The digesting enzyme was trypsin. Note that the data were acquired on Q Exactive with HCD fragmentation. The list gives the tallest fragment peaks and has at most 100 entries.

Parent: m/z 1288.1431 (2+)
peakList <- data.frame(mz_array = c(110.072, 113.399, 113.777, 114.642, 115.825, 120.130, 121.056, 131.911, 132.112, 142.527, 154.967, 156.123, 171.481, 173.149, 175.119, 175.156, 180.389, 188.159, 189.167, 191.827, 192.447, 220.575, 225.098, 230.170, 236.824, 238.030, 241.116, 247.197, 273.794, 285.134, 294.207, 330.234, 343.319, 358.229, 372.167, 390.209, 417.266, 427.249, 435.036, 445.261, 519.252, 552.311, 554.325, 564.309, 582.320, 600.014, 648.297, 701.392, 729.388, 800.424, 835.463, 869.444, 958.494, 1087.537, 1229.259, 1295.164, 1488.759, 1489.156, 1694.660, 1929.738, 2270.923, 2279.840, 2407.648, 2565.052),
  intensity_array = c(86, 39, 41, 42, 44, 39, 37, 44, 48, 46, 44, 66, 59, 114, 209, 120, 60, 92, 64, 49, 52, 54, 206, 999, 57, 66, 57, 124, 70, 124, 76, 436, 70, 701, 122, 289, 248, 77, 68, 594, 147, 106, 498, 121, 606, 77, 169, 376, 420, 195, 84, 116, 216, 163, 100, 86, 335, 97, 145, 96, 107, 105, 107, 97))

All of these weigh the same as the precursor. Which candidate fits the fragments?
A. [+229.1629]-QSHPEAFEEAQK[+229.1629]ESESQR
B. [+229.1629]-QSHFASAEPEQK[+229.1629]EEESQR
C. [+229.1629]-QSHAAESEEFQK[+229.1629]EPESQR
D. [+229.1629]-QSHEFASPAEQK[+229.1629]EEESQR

The answer is B.

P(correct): 99%
Annotated peaks: 175.119 y_1, 390.209 y_3, 519.252 y_4, 648.297 y_5, 1488.759 y_10, 358.229 b_1, 445.261 b_2, 582.320 b_3, 729.388 b_4, 800.424 b_5, 958.494 b_7, 1087.537 b_8, 427.249 b_2-18, 564.309 b_3-18, 869.444 b_6-18, 330.234 a_1, 417.266 a_2, 554.325 a_3, 701.392 a_4, 225.098 int SH, 285.134 int HF, 372.167 int SHF, 110.072 imm H, 230.170 tag ion